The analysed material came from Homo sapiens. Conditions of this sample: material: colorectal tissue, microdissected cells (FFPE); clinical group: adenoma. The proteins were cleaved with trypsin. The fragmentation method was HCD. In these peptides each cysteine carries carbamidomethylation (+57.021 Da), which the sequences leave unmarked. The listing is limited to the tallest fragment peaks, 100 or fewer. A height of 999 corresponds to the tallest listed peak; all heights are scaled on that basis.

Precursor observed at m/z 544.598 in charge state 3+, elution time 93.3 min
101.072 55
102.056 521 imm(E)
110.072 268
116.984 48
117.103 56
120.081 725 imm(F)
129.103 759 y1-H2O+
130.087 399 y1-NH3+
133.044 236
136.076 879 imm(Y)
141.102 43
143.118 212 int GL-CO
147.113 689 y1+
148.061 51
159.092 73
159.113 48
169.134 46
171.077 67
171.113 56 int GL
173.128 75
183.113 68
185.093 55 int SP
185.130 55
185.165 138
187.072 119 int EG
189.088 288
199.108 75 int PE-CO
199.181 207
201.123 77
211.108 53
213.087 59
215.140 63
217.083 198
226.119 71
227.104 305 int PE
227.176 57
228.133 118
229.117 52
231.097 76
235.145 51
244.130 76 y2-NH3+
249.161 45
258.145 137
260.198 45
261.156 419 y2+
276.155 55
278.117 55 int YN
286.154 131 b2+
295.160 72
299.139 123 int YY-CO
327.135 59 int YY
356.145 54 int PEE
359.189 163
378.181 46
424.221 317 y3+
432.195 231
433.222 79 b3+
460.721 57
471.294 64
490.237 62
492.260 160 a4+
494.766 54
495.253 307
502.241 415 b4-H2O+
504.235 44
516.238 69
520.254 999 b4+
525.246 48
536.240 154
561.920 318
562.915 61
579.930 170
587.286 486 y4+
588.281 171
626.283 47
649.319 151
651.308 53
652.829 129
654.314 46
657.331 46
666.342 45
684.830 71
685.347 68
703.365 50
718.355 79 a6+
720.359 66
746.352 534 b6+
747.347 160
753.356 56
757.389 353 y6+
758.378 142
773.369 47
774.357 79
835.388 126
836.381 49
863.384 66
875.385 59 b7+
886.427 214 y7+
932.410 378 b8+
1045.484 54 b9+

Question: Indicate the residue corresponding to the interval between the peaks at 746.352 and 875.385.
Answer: The gap amounts to 129.033; the matching residue is glutamate (E) at residue mass 129.043.

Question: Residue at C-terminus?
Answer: Lysine, i.e. K.

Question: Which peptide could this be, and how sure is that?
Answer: REFSPEEGLYYNK (confidence 99%)

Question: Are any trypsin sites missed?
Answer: Missed cleavages: 1; C-terminal to R1.

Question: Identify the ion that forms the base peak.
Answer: The peak at m/z 520.254 comes from b4+, that is, the first 4 residues (REFS), charge 1+.

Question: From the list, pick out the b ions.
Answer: b2, b3, b4, b6, b7, b8 and b9.

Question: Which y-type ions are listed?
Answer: y1, y2, y3, y4, y6 and y7.